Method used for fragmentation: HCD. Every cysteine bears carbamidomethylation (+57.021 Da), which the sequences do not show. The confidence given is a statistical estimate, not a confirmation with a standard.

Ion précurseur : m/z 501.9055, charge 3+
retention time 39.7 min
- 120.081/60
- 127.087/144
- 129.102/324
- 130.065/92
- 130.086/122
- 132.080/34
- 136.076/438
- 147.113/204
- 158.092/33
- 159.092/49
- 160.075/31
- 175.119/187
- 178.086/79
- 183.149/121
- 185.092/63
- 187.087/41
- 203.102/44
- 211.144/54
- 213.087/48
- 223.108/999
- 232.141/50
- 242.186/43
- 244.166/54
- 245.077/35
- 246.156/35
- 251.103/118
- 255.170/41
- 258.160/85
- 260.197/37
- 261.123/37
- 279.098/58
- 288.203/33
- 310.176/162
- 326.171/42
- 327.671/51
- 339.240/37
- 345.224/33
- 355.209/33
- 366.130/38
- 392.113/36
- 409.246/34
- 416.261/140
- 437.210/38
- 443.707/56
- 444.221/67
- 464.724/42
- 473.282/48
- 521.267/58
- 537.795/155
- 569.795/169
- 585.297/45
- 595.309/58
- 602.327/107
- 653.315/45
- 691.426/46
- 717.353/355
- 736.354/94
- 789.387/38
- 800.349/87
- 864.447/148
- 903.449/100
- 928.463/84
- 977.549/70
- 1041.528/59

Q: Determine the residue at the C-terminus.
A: K (lysine).

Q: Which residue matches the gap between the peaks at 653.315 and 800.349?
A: The gap equals 147.034 and corresponds to methionine (M) with oxidation, which has a residue mass of 147.035.

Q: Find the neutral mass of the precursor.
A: The neutral mass is 1502.695 Da, from (m/z − 1.00728) × 3.

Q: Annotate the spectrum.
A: y1 +K = 147.11, y2 +Y = 310.18, y3 +V = 409.25, y5 +DE = 653.32, y6 +M(+15.99) = 800.35, y7²⁺ +K = 464.72, y8 +L = 1041.53, y8²⁺ = 521.27, y9²⁺ +P = 569.80, b2 +SY = 251.10, b3 +D = 366.13, y1-H2O = 129.10, y1-NH3 = 130.09, y6-CH4SO = 736.35, y7-CH4SO = 864.45, y9-CH4SO²⁺ = 537.80, a2 = 223.11, internal PL-CO = 183.15, internal DP-CO = 185.09, internal PL = 211.14, internal DP = 213.09, internal LK = 242.19, internal DE = 245.08, internal YD = 279.10, internal DPL = 326.17, internal PLK = 339.24, internal M(+15.99)DE = 392.11, imm. Y = 136.08

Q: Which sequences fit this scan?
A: SYDPLKM(+15.99)DEVYK
Est. probability: 99%

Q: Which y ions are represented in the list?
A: y1, y2, y3, y5, y6, y7, y8 and y9.

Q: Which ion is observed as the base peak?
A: The peak at m/z 223.108 is a2: the first 2 residues (SY), charge 1+, minus CO.

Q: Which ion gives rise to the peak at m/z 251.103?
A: The ion at m/z 251.103 is b2, corresponding to the first 2 residues (SY), charge 1+.

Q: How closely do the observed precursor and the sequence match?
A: Error -1.1 ppm vs. calculated m/z 501.9060.